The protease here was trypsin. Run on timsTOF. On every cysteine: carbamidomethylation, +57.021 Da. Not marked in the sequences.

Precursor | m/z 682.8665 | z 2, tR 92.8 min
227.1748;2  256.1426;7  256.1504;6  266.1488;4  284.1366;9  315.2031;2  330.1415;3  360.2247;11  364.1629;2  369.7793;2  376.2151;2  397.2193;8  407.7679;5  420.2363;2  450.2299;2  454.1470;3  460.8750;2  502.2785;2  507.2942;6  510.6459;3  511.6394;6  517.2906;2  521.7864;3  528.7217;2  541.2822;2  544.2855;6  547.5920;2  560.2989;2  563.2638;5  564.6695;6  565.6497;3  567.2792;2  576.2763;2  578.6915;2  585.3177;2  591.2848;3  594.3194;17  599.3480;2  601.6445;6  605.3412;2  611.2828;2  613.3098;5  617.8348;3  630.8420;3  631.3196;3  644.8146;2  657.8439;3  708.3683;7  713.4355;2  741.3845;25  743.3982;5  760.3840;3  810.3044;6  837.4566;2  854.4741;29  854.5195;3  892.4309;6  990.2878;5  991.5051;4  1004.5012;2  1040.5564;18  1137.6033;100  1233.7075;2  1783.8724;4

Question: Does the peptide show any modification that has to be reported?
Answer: The answer is no.

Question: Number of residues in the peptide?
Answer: Its length is 11 residues.

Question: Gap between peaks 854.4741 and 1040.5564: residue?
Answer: The interval measures 186.0823 and matches tryptophan (W), residue mass 186.0793.

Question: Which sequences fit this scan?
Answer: NLPWLFSFNVK
Confidence: high, 99%

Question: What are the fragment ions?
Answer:
y3	360.2247
y4	507.2942
y5	594.3194
y6	741.3845
y7	854.4741
y8	1040.5564
y9	1137.6033
y7-NH3	837.4566
y9-H2O²⁺	560.2989
internal PW-CO	256.1426
internal PW	284.1366
internal LPW	397.2193
internal PWLFS	631.3196